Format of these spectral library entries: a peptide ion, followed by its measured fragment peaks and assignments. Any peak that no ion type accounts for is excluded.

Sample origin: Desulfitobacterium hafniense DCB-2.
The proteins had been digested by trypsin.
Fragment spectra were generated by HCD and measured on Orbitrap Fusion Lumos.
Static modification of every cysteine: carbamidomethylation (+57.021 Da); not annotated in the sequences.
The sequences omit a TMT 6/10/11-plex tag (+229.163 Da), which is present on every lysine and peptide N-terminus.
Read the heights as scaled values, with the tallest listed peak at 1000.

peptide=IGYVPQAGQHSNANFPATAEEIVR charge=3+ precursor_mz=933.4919
	110.072 [386] imm. H
	175.120 [198] y1
	198.125 [44] PQ-28 internal
	225.099 [85] HS internal
	226.119 [192] PQ internal
	230.171 [288] cleaved tag
	270.146 [38] PAT internal
	274.188 [44] y2
	297.157 [89] PQA internal
	315.261 [99] a1
	339.143 [36] HSN internal
	343.256 [107] b1
	354.179 [54] PQAG internal
	387.273 [98] y3
	400.278 [156] b2
	410.180 [35] GQHS internal
	470.227 [42] PATAE internal
	482.238 [49] PQAGQ internal
	516.317 [96] y4
	535.347 [164] a3
	563.342 [685] b3
	599.270 [93] PATAEE internal
	619.297 [38] PQAGQH internal
	634.416 [221] a4
	640.854 [86] b10^2
	645.360 [40] y5
	662.411 [1000] b4
	675.364 [35] b11-18^2
	684.369 [60] b11^2
	716.397 [51] y6
	741.391 [43] b12^2
	776.913 [50] b13^2
	817.445 [82] y7
	825.423 [35] b14-17^2
	833.933 [51] b14^2
	859.529 [61] a6
	887.523 [200] b6
	888.482 [100] y8
	958.560 [111] b7
	968.510 [39] y9-17
	985.535 [767] y9
	1015.582 [158] b8
	1115.648 [89] a9
	1132.604 [236] y10
	1143.641 [278] b9
	1246.647 [227] y11
	1317.685 [175] y12
	1414.701 [49] y13-17
	1431.728 [207] y13
	1501.738 [48] y14-17
	1518.760 [292] y14
	1655.818 [64] y15
Assignment confidence: 0.99